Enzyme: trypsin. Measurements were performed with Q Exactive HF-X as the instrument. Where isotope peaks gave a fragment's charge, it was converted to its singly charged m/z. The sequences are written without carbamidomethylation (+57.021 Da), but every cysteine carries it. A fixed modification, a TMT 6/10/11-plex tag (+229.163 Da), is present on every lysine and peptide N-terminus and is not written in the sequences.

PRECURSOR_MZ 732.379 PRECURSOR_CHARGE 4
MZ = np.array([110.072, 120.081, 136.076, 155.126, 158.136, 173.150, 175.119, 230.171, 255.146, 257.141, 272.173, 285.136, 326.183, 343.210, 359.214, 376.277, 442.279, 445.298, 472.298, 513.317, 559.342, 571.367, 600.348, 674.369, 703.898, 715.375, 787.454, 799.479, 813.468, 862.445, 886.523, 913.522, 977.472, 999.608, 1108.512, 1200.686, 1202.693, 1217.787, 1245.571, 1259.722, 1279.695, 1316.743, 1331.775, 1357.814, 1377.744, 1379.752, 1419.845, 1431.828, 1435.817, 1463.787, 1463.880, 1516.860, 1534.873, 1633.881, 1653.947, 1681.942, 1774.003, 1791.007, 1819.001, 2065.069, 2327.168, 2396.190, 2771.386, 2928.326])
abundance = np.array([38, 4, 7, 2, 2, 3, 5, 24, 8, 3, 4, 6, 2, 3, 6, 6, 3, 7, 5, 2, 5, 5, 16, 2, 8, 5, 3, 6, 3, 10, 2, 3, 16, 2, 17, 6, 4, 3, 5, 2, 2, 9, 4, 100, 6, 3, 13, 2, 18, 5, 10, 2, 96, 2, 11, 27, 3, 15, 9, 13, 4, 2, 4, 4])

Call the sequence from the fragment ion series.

Precursor m/z 732.379, charge 4+, neutral mass 2925.487 Da.

y series | from C-terminus | start H2O + H+ (19.018):
y1 175.119: +156.101 = R
y2 272.173: +97.054 = P
y3 343.210: +71.037 = A
y4 442.279: +99.069 = V
y5 513.317: +71.038 = A
y6 600.348: +87.031 = S
y7 715.375: +115.027 = D
y8 862.445: +147.070 = F
y9 977.472: +115.027 = D
y10 1108.512: +131.040 = M
y11 1245.571: +137.059 = H
Between the last y ion and the whole peptide (MH+): 1680.92 = an open gap

b ladder as read from the N-terminus, with a proton (1.007) as the base:
b ion 1217.787: +1216.780 = an open gap
b ion 1419.845: +202.058 = a gap that may be A + M, or D + S (this step gives no order)
b ion 1534.873: +115.028 = D
b ion 1681.942: +147.069 = F
b ion 1819.001: +137.059 = H
b ion 2065.069: +246.068 = a gap that may be D + M (this step gives no order)
b ion 2327.168: +262.099 = a gap that may be D + F, or M + M (this step gives no order)

Together the steps give [1216.780][202.058]DFHMDFDSAVAPR, with each open stretch written as its mass.

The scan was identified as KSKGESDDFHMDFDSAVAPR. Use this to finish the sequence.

- [TMT6plex]-K[TMT6plex]SK[TMT6plex]GE: calculated 1216.775, observed 1216.780
- SD: calculated 202.059, observed 202.058
Total: 2925.490 Da calculated, 2925.487 Da from the precursor.

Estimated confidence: high
Matched peaks: y1 = 175.119; y2 = 272.173; y3 = 343.210; y4 = 442.279; y5 = 513.317; y6 = 600.348; y7 = 715.375; y8 = 862.445; y9 = 977.472; y10 = 1108.512; y11 = 1245.571; b5 = 1217.787; b7 = 1419.845; b8 = 1534.873; b9 = 1681.942; b10 = 1819.001; b12 = 2065.069; b14 = 2327.168; y2-NH3 = 255.146; y3-NH3 = 326.183; b8-H2O = 1516.860; b15-H2O = 2396.190; a9 = 1653.947; a10 = 1791.007; int FH-CO = 257.141; int FH = 285.136; int SK = 445.298; immonium H = 110.072; immonium F = 120.081; cleaved tag = 230.171